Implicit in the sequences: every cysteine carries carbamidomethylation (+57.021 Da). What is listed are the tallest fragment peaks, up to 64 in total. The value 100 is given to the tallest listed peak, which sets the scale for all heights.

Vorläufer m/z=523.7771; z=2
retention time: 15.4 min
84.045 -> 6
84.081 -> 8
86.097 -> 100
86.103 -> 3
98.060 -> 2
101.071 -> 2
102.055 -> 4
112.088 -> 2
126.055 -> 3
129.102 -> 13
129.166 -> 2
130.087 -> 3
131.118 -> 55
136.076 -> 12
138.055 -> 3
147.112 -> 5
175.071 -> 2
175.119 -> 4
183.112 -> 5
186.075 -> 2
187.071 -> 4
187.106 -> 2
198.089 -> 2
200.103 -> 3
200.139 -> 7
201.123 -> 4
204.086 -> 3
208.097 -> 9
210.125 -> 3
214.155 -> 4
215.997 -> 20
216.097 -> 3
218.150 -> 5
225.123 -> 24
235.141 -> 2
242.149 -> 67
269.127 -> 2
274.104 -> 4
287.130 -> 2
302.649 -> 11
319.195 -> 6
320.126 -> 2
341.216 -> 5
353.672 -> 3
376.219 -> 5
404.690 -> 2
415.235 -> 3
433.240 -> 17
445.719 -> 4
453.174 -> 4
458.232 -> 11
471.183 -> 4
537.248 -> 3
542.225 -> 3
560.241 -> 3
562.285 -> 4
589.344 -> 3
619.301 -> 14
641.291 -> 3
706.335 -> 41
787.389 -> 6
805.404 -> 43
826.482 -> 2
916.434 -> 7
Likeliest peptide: LQVSGEGGTAK
Reliability: 99%
Calculated mass: 1045.5404 Da | Precursor error: -0.7 ppm | Cleavages seen: 9 of 10 | From protein: Mitochondrial 2-oxoglutarate/malate carrier protein (EmuJ_000420300, A0A068XXP0) | Species: Echinococcus multilocularis | Measured neutral mass: 1045.540 Da | Residues the ladder does not order: L1-Q2
Fragment assignments:
147.112,y1+
218.150,y2+
319.195,y3+
376.219,y4+
433.240,y5+
562.285,y6+
619.301,y7+
706.335,y8+
353.672,y8++
805.404,y9+
242.149,b2+
341.216,b3+
129.102,y1-H2O+
130.087,y1-NH3+
200.139,y2-H2O+
201.123,y2-NH3+
787.389,y9-H2O+
916.434,y10-NH3+
458.232,y10-H2O++
225.123,b2-NH3+
214.155,a2+
187.071,GE internal
187.106,VS internal
198.089,GGT-H2O internal
216.097,GGT internal
274.104,SGE internal
84.045,imm. E-H2O
84.081,imm. K-NH3
86.097,imm. L/I
101.071,imm. Q
102.055,imm. E

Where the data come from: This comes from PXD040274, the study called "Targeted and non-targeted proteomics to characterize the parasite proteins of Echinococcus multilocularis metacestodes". Sample origin: Echinococcus multilocularis. The study characterises the proteome of in vitro grown Echinococcus multilocularis metacestodes, comparing vesicle tissue, vesicle fluid and conditioned culture medium, plus vesicle fluid from infected mice, and uses targeted proteomics to follow uptake of HA-tagged antigen B subunits. Recorded for this sample: material: metacestode vesicle tissue; method: nanoLC C18, Q Exactive, data-dependent label-free. The sample was digested using trypsin. Precursors were fragmented using HCD.